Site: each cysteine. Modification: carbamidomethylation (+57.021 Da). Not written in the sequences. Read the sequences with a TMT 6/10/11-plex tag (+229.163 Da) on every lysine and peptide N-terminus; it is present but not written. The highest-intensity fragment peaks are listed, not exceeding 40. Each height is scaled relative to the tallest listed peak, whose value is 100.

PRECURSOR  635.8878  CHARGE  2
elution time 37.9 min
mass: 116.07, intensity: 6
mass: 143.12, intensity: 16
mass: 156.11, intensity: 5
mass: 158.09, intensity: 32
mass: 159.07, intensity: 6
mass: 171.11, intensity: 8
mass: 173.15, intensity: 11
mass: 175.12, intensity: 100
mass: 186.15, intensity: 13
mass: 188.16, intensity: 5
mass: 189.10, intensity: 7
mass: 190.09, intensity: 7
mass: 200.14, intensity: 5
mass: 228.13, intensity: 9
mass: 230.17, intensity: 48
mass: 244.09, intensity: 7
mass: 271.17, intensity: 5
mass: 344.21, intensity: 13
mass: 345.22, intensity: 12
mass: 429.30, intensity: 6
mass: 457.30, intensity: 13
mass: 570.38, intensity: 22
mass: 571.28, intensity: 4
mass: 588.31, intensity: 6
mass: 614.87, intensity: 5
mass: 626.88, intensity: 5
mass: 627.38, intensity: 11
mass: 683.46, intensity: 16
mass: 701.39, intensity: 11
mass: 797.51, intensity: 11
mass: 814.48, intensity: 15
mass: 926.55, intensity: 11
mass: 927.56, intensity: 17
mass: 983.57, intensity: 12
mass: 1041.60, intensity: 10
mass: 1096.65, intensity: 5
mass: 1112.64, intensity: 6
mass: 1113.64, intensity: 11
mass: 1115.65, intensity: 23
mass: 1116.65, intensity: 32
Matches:
1. NILLNEGIR (very strong)
PTMs: only the fixed ones
Elemental formula: C53[13C]4H100N15[15N]O16
Precursor error: +0.2 ppm
Cleavages seen: 8 of 8
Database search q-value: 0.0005
Precursor neutral mass: 1269.761 Da
Marked peaks: 175.12 is y1, 230.17 is whole tag, 158.09 is y1-17, 570.38 is b3, 927.56 is y8, 143.12 is int GI-28, 683.46 is b4, 814.48 is y7, 457.30 is b2, 344.21 is b1, 983.57 is b7, 345.22 is y3, 627.38 is parent-17^2, 797.51 is b5, 701.39 is y6, 926.55 is b6, 228.13 is int LN, 171.11 is int GI, 244.09 is int NE, 429.30 is a2, 588.31 is y5, 271.17 is y2-17, 1096.65 is b8, 200.14 is int LN-28, 626.88 is parent-18^2, 571.28 is y5-17

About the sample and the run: EVs isolated from culture medium; proteins extracted with an exosome protein kit, reduced with DTT, alkylated with iodoacetamide, trypsin digested, C18 desalted, TMT labelled, HPLC fractionated, LC-MS/MS, MaxQuant. The sample: organism: Haematococcus pluvialis; material: extracellular vesicles from culture medium; treatment: high light (350 µmol/m2/s) and sodium acetate (45 mM) stress; extract: exosome protein extraction kit, tryptic peptides; method: TMT labelling, HPLC fractionation, LC-MS/MS. Enzymatic digestion was performed using trypsin.